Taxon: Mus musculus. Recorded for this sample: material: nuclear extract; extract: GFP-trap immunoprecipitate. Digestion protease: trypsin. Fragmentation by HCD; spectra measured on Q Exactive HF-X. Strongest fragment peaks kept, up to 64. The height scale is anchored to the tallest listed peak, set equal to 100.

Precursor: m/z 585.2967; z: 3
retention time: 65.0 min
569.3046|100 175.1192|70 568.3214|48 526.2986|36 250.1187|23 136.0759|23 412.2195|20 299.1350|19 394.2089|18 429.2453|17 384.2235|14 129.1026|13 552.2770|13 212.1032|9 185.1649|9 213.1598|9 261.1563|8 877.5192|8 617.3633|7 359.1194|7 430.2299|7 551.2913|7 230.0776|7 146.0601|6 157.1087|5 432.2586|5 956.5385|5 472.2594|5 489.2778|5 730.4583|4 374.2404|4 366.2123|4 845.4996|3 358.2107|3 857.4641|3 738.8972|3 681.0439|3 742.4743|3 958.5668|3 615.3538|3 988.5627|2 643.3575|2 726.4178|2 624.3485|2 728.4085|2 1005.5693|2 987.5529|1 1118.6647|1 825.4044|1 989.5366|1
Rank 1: NYNDELQFLDKINK
Assignment confidence: 0.99
Not ruled out: none close
Modifications: none; Formula: C78H120N20O26; Theoretical neutral mass: 1752.8683 Da; Error: +0.0 ppm; Matched intensity: 18%; Cleavages seen: 9 of 13; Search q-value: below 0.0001; Protein match: RNA-splicing ligase RtcB homolog (Rtcb, Q99LF4); Residues: 4-17
Peak labels: y1-H2O = 129.1026 | Imm-Y = 136.0759 | a2 = 250.1187 | y2 = 261.1563 | y3 = 374.2404 | y10-H2O²⁺ = 615.3538 | y5 = 617.3633 | y10²⁺ = 624.3485 | y6 = 730.4583 | y12²⁺ = 738.8972 | y7 = 877.5192 | y8-H2O = 987.5529 | y8-NH3 = 988.5627 | y8 = 1005.5693 | y9 = 1118.6647